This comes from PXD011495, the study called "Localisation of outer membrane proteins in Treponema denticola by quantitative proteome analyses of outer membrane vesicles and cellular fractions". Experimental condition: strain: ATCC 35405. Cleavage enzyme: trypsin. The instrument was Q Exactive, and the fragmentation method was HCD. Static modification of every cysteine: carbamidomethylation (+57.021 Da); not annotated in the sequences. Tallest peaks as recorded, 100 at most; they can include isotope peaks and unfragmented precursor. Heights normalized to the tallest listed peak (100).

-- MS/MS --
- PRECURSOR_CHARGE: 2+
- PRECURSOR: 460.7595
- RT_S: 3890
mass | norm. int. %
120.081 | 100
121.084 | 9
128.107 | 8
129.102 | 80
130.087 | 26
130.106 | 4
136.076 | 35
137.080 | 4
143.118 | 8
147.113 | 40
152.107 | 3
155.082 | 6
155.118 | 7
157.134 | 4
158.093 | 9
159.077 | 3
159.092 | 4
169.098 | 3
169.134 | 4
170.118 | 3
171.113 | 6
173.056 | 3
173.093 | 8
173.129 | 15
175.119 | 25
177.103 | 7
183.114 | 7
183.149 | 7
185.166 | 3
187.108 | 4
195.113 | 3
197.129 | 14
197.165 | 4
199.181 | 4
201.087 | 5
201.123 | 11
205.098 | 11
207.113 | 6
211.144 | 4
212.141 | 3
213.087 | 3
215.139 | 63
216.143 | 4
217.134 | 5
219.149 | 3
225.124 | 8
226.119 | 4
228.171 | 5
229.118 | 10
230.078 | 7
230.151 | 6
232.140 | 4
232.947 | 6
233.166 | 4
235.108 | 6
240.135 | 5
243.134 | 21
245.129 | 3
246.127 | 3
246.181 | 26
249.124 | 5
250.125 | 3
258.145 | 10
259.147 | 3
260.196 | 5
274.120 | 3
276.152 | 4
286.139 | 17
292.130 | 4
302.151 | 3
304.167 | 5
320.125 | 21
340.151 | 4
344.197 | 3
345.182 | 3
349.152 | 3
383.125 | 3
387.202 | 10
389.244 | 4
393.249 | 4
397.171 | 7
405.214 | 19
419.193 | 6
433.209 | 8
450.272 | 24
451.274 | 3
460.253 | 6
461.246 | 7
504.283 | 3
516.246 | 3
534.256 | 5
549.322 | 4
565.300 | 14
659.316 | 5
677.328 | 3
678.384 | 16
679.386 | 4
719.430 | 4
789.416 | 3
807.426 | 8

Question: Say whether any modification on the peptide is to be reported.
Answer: None to report.

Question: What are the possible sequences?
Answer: LELDGFVK, probability 99%

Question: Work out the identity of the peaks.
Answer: 147.113 is y1; 246.181 is y2; 393.249 is y3; 450.272 is y4; 565.300 is y5; 678.384 is y6; 807.426 is y7; 243.134 is b2; 129.102 is y1-H2O; 130.087 is y1-NH3; 228.171 is y2-H2O; 789.416 is y7-H2O; 225.124 is b2-H2O; 215.139 is a2; 286.139 is int(LDG); 304.167 is int(GFV); 320.125 is int(DGF); 419.193 is int(DGFV); 433.209 is int(LDGF); 120.081 is imm F; 121.084 is imm F M+1; 130.106 is y1-H2O M+1; 216.143 is a2 M+1; 451.274 is y4 M+1; 679.386 is y6 M+1

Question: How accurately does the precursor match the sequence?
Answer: Against the calculated m/z of 460.7580, the error is +3.2 ppm.

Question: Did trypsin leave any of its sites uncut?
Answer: No missed sites.

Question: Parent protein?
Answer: Pyruvate, phosphate dikinase (TDE_0844, Q73PF5), residues 621 to 628.